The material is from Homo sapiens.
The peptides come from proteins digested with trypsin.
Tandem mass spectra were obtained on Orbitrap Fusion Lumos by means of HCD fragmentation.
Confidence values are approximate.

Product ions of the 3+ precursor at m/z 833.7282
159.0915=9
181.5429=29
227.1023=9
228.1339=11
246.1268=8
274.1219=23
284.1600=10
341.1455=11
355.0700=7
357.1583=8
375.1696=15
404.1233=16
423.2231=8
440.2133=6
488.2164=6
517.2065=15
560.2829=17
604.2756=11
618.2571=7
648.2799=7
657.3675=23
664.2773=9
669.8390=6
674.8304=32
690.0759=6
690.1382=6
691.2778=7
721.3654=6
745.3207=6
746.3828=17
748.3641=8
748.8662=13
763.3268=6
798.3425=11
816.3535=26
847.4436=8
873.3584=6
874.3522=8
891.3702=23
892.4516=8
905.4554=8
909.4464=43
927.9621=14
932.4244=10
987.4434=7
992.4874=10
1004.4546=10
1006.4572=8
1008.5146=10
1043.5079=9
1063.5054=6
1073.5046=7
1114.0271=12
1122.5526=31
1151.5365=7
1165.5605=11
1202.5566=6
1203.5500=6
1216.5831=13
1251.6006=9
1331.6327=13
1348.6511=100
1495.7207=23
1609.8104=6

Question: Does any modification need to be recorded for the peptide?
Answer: Yes, this peptide has carbamidomethylation on C2 and carbamidomethylation on C5.

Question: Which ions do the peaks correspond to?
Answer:
* 423.22 = y(3)
* 560.28 = y(4)
* 746.38 = y(6)
* 909.45 = y(7)
* 1008.51 = y(8)
* 1122.55 = y(9)
* 1251.60 = y(10)
* 1348.65 = y(11)
* 674.83 = y(11)^2
* 1495.72 = y(12)
* 748.36 = y(12)^2
* 1006.46 = y(16)^2
* 274.12 = b(2)
* 375.17 = b(3)
* 648.28 = b(5)
* 891.37 = b(7)
* 1004.45 = b(8)
* 1331.63 = y(11)-17
* 357.16 = b(3)-18
* 873.36 = b(7)-18
* 246.13 = a(2)
* 227.10 = int PE
* 341.15 = int PEN
* 404.12 = int C[+57.0215]NE
* 440.21 = int PENV
* 488.22 = int FPEN
* 517.21 = int IC[+57.0215]NE
* 748.87 = y(12)^2 iso1

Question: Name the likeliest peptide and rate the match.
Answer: IC[+57.0215]TIC[+57.0215]NELFPENVYSVHFEK
Confidence in the match: 0.99

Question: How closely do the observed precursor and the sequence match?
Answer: The calculated value is m/z 833.7276, and the resulting error is +0.7 ppm.

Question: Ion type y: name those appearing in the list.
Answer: y3, y4, y6, y7, y8, y9, y10, y11, y12 and y16.

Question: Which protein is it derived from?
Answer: Activity-dependent neuroprotector homeobox protein (ADNP, Q9H2P0), residues 448 to 467.